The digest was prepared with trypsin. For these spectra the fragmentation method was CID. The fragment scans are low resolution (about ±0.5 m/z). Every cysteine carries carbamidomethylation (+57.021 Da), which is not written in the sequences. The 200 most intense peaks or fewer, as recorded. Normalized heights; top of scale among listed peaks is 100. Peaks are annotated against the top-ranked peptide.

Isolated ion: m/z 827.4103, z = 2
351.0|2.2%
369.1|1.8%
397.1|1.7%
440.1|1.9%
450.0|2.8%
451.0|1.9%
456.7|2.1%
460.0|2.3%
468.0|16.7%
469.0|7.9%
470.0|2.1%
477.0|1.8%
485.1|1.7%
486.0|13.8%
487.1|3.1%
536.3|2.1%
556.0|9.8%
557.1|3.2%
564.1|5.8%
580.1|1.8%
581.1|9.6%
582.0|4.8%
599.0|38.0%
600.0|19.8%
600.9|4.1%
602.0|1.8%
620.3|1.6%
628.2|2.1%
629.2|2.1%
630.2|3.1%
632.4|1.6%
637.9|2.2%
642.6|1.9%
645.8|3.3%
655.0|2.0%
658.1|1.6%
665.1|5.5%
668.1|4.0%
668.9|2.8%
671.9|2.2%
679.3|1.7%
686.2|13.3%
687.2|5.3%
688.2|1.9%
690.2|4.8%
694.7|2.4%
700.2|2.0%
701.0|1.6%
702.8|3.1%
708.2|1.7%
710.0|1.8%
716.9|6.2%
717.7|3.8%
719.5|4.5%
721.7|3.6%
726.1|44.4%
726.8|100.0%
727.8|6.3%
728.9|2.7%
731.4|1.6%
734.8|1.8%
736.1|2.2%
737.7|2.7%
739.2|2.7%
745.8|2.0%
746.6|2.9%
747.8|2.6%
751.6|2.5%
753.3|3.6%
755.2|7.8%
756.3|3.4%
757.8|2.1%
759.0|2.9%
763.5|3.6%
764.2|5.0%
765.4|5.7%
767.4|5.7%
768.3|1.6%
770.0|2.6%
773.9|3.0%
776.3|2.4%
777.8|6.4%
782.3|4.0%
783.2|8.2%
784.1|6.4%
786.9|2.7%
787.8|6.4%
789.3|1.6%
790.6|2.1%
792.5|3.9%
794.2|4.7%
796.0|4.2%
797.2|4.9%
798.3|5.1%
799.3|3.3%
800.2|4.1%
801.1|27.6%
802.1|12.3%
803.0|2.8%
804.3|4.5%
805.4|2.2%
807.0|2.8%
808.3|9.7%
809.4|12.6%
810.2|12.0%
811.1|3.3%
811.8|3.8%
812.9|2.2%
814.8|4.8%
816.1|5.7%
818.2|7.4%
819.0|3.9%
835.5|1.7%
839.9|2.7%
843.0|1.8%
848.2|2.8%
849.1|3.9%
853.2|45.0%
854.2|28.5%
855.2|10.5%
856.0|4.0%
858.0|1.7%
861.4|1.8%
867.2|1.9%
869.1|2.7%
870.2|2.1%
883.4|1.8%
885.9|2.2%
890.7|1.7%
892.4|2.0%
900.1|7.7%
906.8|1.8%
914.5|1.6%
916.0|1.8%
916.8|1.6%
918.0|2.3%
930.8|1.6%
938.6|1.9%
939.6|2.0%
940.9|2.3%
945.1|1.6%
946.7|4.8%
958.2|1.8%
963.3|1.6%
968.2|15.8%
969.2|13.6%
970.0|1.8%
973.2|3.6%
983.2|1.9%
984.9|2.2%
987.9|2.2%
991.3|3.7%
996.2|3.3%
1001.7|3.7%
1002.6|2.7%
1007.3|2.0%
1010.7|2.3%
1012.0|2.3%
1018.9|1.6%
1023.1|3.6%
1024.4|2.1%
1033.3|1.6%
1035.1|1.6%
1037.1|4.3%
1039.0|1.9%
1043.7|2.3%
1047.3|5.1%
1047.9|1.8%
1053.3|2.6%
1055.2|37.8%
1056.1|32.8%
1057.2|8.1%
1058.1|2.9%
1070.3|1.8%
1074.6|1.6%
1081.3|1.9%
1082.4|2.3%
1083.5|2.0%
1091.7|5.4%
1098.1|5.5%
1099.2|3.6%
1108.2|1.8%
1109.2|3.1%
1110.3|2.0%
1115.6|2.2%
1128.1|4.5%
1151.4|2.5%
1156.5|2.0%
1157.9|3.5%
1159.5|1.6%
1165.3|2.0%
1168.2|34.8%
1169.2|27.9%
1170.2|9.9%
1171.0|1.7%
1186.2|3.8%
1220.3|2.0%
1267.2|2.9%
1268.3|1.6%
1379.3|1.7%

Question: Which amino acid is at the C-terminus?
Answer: It is arginine (R).

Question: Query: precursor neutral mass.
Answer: That works out to 1652.806 Da: (m/z − 1.00728) × 2.

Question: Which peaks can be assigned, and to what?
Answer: 556.0 y4; 853.2 y7; 968.2 y8; 1055.2 y9; 1168.2 y10; 726.8 y13^2+; 486.0 b5; 599.0 b6; 686.2 b7; 801.1 b8; 1151.4 y10-NH3; 468.0 b5-H2O; 581.1 b6-H2O; 668.1 b7-H2O; 783.2 b8-H2O; 487.1 b5 M+1; 557.1 y4 M+1; 582.0 b6-H2O M+1; 600.0 b6 M+1; 687.2 b7 M+1; 802.1 b8 M+1; 854.2 y7 M+1; 1169.2 y10 M+1

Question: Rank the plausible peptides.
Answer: SDPSVLSDPSLSFFR, probability 99%

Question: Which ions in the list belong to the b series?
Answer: b5, b6, b7 and b8.

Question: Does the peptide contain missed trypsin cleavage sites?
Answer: No, none.